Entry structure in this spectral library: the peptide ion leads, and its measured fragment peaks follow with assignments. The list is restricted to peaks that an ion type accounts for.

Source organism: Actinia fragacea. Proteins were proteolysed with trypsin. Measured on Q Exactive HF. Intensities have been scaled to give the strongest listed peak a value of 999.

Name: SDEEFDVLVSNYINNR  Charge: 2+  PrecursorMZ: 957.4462
102.0551	53	E immonium
120.0806	70	F immonium
175.1184	83	y1
203.0656	147	b2
245.0766	73	internal DE
259.0916	111	internal EE
289.1610	57	y2
332.1075	147	b3
374.1171	48	internal DEE
386.1766	64	y3-NH3
403.2039	140	y3
443.1386	68	b4-H2O
461.1493	187	b4
516.2850	76	y4
521.1855	55	internal DEEF
608.2180	45	b5
679.3490	106	y5
705.2314	94	b6-H2O
723.2444	132	b6
793.3915	131	y6
804.2968	67	b7-H2O
822.3096	106	b7
880.4241	999	y7
935.3970	86	b8
979.4926	674	y8
1075.5476	60	y9-NH3
1092.5770	838	y9
1191.6470	254	y10
1306.6735	339	y11
1453.7419	173	y12
1582.7871	42	y13
Assignment confidence: near certain